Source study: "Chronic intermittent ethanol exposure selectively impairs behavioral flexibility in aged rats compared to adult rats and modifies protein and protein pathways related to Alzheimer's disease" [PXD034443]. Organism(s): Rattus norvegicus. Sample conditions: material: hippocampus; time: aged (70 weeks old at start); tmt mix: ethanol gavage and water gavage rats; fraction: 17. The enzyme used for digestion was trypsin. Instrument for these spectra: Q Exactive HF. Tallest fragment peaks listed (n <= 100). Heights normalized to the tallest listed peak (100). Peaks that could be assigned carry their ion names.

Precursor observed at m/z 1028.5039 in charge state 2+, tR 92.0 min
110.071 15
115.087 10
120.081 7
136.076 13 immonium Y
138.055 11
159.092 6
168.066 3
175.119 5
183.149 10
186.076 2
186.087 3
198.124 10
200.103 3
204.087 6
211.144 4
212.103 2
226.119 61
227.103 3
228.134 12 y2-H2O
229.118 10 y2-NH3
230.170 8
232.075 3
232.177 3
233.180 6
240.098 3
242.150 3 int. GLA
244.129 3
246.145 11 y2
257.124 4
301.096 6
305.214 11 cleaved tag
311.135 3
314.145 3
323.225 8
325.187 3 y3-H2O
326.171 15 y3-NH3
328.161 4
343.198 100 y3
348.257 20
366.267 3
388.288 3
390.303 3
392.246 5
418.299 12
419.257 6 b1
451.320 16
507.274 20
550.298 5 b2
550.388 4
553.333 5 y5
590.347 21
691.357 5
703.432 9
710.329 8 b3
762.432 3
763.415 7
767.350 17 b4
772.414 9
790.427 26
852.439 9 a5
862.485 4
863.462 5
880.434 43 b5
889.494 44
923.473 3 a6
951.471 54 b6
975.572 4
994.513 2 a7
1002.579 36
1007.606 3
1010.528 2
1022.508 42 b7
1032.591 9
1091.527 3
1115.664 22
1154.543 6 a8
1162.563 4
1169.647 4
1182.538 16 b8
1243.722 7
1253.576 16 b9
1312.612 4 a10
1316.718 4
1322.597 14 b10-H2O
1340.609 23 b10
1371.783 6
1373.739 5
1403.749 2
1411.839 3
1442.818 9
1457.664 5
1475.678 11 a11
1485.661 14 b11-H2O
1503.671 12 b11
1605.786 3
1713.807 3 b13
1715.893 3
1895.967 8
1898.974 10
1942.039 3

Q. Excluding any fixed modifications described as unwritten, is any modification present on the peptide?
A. Yes. To be listed: a TMTpro tag on the N-terminus, carbamidomethylation on C3 and carbamidomethylation on C8.

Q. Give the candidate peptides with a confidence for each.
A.
1) (tmtpro)-NMC(cam)GLAAC(cam)ASYPIPQV, 0.99

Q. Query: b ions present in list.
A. b1, b2, b3, b4, b5, b6, b7, b8, b9, b10, b11 and b13.

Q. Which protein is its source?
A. Pro-cathepsin H (Ctsh, P00786), residues 318 to 333.

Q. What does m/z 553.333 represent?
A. m/z 553.333 is labelled y5, which refers to the last 5 residues (PIPQV), charge 1+.

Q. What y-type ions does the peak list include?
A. y2, y3 and y5.